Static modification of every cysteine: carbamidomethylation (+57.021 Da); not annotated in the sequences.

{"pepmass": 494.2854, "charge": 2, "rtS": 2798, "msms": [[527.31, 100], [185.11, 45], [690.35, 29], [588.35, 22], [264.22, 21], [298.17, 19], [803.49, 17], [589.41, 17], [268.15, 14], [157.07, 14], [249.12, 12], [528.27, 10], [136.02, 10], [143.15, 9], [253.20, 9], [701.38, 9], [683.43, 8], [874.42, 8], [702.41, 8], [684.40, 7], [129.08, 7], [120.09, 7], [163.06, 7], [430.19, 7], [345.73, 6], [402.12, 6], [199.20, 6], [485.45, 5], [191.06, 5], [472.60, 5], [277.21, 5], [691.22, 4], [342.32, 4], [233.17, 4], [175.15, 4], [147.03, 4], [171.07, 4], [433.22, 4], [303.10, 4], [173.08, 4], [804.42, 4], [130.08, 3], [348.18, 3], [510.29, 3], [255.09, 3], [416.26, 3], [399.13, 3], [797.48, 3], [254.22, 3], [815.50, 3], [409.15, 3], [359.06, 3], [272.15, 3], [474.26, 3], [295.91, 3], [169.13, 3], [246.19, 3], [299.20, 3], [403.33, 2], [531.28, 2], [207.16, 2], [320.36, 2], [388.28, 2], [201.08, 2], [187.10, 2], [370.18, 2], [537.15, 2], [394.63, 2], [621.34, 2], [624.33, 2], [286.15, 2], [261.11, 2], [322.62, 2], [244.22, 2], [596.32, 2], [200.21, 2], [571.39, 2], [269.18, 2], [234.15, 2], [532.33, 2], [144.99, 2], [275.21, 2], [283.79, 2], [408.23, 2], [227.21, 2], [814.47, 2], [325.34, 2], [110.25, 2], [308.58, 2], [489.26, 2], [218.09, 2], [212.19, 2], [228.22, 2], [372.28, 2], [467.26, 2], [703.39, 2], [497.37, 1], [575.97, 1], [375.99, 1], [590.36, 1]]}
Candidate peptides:
* IALYPASPR, 99%
Molecular formula: C46H74N12O12
Bonds covered: 7 of 8
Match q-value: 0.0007
Observed mass: 986.556 Da
Explained peaks:
- 527.31: y5
- 185.11: b2
- 690.35: y6
- 264.22: y5^2+
- 298.17: b3
- 803.49: y7
- 157.07: a2 or y1-18
- 528.27: y5 M+1
- 136.02: imm(Y)
- 874.42: y8
- 430.19: y4
- 691.22: y6 M+1
- 175.15: y1
- 433.22: a4
- 804.42: y7 M+1
- 510.29: y5-17
- 272.15: y2

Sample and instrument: The study's record names Rhizobium sp. Leaf68 and Sphingomonas sp. Leaf257. Digestion of the proteins employed trypsin. Mass spectrometer Orbitrap Fusion, fragmentation HCD. Fragment m/z values are accurate only to about 0.5.